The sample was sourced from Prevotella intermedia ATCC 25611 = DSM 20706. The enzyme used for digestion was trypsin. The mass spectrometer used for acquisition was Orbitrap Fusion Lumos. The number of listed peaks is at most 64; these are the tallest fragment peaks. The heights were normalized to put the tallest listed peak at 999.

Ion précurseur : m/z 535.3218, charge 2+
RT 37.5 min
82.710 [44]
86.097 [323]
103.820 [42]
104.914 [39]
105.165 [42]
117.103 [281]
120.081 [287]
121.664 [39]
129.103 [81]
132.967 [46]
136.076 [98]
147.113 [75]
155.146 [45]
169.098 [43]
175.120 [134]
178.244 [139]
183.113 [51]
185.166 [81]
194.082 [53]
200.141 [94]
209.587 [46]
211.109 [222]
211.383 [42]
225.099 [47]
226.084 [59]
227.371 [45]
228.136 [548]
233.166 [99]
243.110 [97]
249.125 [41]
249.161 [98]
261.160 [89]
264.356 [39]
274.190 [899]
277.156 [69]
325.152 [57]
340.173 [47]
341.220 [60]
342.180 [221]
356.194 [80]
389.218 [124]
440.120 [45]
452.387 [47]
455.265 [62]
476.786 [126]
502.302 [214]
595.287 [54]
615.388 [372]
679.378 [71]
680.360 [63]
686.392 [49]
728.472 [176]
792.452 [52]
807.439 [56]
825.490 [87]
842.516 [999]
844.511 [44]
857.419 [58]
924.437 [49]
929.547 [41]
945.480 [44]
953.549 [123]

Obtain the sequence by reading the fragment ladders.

The uncharged mass of the precursor at m/z 535.3218 (2+) is 1068.629 Da.

y ions read from the C-terminal end; the starting point is water plus a proton (19.018):
y1 175.120: +156.102 = R
y2 274.190: +99.070 = V
y3 389.218: +115.028 = D
y4 502.302: +113.084 = L/I
y5 615.388: +113.086 = L/I
y6 728.472: +113.084 = L/I
y7 842.516: +114.044 = N
From: last y ion; to: whole peptide (MH+); difference: 227.12 = a gap, perhaps A + R, or L/I + N, or Q + V

b-ion series, N-terminus onward, starting at 1.007 (a proton):
b2 228.136: +227.129 = a gap, perhaps A + R, or L/I + N, or Q + V
b3 342.180: +114.044 = N
b4 455.265: +113.085 = L/I

From these steps alone: [227.129 Da]NLLLDVR. L stands for leucine or isoleucine, which have the same mass.

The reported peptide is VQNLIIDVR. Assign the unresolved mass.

VQ weighs 227.127, for the gap of 227.129.
Peptide mass: 1068.629 Da (calculated).

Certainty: 0.99
Marked peaks: 842.516 -> y7 | 274.190 -> y2 | 228.136 -> b2 | 615.388 -> y5 | 86.097 -> imm(L/I) | 211.109 -> b2-NH3 | 342.180 -> b3 | 502.302 -> y4 | 728.472 -> y6 | 175.120 -> y1 | 476.786 -> y8-H2O++ | 389.218 -> y3 | 953.549 -> y8-NH3 | 243.110 -> internal-QN | 200.141 -> a2 | 825.490 -> y7-NH3 | 356.194 -> internal-QNL | 455.265 -> b4 | 341.220 -> internal-NLI | 325.152 -> b3-NH3